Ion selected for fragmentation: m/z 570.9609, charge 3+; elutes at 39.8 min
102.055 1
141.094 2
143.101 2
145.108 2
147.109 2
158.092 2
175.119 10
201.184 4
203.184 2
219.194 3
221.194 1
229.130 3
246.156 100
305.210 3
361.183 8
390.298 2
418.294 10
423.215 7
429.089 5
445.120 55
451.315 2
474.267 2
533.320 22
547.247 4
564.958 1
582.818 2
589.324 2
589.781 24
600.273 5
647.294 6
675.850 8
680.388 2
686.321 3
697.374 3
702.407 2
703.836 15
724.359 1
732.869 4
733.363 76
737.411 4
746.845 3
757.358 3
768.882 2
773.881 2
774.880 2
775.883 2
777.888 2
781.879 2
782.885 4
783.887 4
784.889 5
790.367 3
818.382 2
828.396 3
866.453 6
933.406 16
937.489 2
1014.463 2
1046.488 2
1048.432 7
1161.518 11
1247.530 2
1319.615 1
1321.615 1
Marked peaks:
175.119,y1 +R
246.156,y2 +A
361.183,y3 +D
547.247,y5 +AD
423.215,y8^2 +AAR
589.781,y11^2 +FGE
647.294,y12^2 +D
418.294,b1 +(itraq8)-I
533.320,b2 +D
680.388,b3 +F
737.411,b4 +G
866.453,b5 +E
937.489,b6 +A
582.818,b8^2 +AR
675.850,b10^2 +AD
733.363,b11^2 +D
768.882,b12^2 +A
158.092,y1-NH3
229.130,y2-NH3
686.321,y6-NH3
757.358,y7-NH3
828.396,y8-NH3
1014.463,y10-NH3
1161.518,y11-NH3
724.359,b11-H2O^2
390.298,a1
564.958,precursor-H2O^3
102.055,imm(E)
305.210,whole tag
Candidates, best first:
#1 (itraq8)-IDFGEAARADDAR	almost certain, 99%
Chemical formula: C65[13C]7H115N22[15N]O25 | Theoretical neutral mass: 1709.8640 Da | Error: -1.8 ppm | Matched intensity: 65% | From protein: Guanine nucleotide-binding protein G(i) subunit alpha-3 (Gnai3, P08753) | Position in protein: 93-105 | Residues whose order the peaks leave open: A7-R8, A9-D10

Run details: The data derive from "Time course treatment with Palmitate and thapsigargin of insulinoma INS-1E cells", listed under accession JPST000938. The material is from Rattus rattus. Sample conditions: material: INS-1E insulinoma cells; strain: INS-1E. Cleavage enzyme: trypsin. Instrument: LTQ Orbitrap Velos; fragmentation: HCD.